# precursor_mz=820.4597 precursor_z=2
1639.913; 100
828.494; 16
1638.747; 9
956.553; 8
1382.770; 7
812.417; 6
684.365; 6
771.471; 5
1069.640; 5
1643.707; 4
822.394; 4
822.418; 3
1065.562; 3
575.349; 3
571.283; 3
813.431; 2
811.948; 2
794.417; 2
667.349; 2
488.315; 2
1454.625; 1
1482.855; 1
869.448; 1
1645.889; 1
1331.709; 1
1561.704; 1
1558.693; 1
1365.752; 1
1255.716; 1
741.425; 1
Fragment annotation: {"488.315": "y3 +K[hydroxyisobutyryl]VR", "575.349": "y4 +S", "771.471": "y6 +PV", "828.494": "y7 +G", "956.553": "y8 +Q", "1069.640": "y9 +L", "1382.770": "y12 +QGQ", "741.425": "y13^2 +V", "571.283": "b6", "684.365": "b7 +L", "812.417": "b8 +Q", "869.448": "b9 +G", "1065.562": "b11 +PV", "1365.752": "y12-NH3", "667.349": "b7-NH3", "794.417": "b8-H2O", "811.948": "parent-NH3^2", "1639.913": "parent"}
Putative IDs:
- GTVQGQLQGPVSK[hydroxyisobutyryl]VR (prob. 85%)
Elemental formula: C70H122N22O23 | Calculated monoisotopic mass: 1638.9053 Da | Explained intensity: 85% | From protein: Acylphosphatase-1 (Acyp1, P56376) | Location: 46-60 | Taxon: Mus musculus | Order taken from the database: G1-T2, Q4-Q6, P10-V11, K13-R15

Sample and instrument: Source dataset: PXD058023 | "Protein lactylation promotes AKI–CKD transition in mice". This one is from Mus musculus. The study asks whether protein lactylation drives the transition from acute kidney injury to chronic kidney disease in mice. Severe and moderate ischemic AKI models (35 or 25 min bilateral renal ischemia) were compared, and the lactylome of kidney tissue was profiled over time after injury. Recorded for this sample: material: kidney. The peptides result from digestion with trypsin. Instrument of acquisition: timsTOF Pro. Multiply charged fragments may be listed at their singly charged m/z, since the data were charge-deconvoluted.